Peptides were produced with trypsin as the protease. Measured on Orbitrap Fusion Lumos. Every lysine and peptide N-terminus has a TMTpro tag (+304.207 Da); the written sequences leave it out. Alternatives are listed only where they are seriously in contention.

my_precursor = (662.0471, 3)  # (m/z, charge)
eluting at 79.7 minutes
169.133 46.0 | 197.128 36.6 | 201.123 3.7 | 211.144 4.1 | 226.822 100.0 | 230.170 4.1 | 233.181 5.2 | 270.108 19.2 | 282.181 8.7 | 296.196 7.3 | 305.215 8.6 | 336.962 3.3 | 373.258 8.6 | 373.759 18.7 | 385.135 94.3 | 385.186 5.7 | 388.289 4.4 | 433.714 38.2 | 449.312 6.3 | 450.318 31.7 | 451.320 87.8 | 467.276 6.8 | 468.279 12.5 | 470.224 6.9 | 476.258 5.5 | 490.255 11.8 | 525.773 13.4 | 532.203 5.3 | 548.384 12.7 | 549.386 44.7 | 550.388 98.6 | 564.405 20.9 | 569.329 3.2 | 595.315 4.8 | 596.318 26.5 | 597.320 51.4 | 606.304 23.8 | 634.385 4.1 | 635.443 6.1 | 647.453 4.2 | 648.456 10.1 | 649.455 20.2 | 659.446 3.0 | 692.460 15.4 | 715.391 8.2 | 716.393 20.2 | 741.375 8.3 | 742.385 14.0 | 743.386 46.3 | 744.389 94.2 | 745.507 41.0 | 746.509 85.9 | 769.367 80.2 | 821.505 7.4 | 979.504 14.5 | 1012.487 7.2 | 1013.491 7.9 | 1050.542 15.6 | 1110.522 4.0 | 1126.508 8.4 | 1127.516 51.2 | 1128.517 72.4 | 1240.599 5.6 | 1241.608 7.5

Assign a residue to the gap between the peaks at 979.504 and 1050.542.
The peaks are 71.038 apart, matching alanine (A) with residue mass 71.037.

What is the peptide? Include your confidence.
GDQ[Deamidated]YPIALEGALK
ID confidence: 95%
Also possible: none in contention

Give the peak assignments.
ion	m/z
whole tag	305.22
y1+	451.32
y2+	564.41
b3+	606.30
y3+	635.44
y4+	692.46
a4+	741.38
b4+	769.37
y5+	821.51
b6+	979.50
b7+	1050.54

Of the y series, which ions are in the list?
y1, y2, y3, y4 and y5.

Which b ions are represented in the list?
b3, b4, b6 and b7.